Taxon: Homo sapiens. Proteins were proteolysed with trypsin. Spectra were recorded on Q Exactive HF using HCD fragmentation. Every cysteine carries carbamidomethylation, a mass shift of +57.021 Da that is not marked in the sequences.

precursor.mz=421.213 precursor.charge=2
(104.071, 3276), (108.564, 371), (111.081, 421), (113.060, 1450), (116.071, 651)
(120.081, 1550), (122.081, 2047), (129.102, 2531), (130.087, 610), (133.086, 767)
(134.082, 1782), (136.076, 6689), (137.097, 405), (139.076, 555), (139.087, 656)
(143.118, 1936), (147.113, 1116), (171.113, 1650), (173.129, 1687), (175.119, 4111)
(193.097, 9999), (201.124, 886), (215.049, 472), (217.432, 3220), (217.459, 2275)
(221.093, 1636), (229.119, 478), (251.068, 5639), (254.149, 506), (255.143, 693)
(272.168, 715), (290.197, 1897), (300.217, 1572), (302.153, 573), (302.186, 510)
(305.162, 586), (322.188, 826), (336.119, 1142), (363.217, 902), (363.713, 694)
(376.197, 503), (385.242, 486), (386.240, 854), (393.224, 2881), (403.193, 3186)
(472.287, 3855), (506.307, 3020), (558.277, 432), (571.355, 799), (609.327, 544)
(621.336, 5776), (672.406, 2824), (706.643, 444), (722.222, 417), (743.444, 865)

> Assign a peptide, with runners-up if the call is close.
GYDLAFR (95%)

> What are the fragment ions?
{"y1+": 175.119, "y2+": 322.188, "y3+": 393.224, "y4+": 506.307, "y5+": 621.336, "b2+": 221.093, "b3+": 336.119, "y2-NH3+": 305.162, "y3-NH3+": 376.197, "a2+": 193.097, "int(DL-CO)": 201.124, "int(DL)": 229.119, "imm(F)": 120.081, "imm(Y)": 136.076}

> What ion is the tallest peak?
The ion observed at m/z 193.097 is a2+. It represents the first 2 residues (GY), charge 1+, minus CO.

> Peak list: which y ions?
y1, y2, y3, y4 and y5.